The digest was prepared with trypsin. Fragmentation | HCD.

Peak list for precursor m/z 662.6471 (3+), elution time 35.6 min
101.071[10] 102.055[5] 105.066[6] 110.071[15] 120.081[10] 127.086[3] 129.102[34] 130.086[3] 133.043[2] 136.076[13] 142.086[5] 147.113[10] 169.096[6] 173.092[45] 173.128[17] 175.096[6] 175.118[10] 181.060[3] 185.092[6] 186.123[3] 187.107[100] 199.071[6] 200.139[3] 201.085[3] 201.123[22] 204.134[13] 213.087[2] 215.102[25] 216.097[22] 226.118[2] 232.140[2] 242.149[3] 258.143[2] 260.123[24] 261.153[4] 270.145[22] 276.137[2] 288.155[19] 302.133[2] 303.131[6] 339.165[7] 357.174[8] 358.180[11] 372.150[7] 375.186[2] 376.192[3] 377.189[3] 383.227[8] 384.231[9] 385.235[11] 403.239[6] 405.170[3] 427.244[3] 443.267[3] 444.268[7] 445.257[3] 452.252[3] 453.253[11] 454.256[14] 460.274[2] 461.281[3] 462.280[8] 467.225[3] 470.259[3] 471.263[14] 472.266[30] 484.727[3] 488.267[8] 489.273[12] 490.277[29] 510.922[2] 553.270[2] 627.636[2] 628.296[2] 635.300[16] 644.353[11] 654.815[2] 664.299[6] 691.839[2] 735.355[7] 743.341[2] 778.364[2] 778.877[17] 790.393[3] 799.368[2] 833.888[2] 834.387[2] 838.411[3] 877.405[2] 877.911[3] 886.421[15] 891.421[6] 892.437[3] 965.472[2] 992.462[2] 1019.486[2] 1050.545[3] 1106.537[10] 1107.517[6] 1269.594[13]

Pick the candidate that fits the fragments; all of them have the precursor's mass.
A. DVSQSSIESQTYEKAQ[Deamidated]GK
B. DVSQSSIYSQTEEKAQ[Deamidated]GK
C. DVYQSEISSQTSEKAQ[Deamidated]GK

Pick B, DVSQSSIYSQTEEKAQ[Deamidated]GK.

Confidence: 95%
Fragment ions: y(1) = 147.113; y(2) = 204.134; y(7) = 790.393; y(9) = 1019.486; y(10) = 1106.537; y(11) = 1269.594; y(11) 2+ = 635.300; y(12) 2+ = 691.839; y(13) 2+ = 735.355; y(14) 2+ = 778.877; y(16) 2+ = 886.421; b(2) = 215.102; b(3) = 302.133; y(1)-H2O = 129.102; y(1)-NH3 = 130.086; y(2)-H2O = 186.123; y(5)-NH3 2+ = 258.143; y(15)-H2O 2+ = 833.888; y(15)-NH3 2+ = 834.387; y(16)-H2O 2+ = 877.405; y(16)-NH3 2+ = 877.911; a(2) = 187.107; int SSI-H2O = 270.145; int SSI = 288.155; int SQS = 303.131; Imm-Q = 101.071; Imm-E = 102.055; Imm-Y = 136.076